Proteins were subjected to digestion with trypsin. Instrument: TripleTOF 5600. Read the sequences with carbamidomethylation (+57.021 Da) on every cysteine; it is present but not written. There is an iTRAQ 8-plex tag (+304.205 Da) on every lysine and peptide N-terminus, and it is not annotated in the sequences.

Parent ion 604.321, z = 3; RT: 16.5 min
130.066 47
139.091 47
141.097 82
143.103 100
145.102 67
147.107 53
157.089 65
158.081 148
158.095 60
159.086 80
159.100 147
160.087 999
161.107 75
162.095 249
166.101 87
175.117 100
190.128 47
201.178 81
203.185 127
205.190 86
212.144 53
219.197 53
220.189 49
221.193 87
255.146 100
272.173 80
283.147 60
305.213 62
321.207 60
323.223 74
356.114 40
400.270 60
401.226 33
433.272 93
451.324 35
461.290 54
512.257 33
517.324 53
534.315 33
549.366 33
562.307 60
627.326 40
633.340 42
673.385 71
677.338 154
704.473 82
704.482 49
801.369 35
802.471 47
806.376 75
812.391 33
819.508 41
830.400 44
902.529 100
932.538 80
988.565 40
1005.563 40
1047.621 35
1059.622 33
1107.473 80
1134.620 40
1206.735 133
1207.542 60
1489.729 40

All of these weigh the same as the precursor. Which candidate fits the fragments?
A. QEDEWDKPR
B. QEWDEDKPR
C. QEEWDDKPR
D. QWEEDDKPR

Choose A, QEDEWDKPR.

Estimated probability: 0.99
Identified fragments:
- y1, 175.12
- y2, 272.17
- y3, 704.47
- y4, 819.51
- y5, 1005.56
- y6, 1134.62
- b1, 433.27
- b2, 562.31
- b3, 677.34
- b4, 806.38
- b6, 1107.47
- y1-NH3, 158.10
- y2-NH3, 255.15
- y4-NH3, 802.47
- y5-NH3, 988.57
- a2, 534.32
- intact tag, 305.21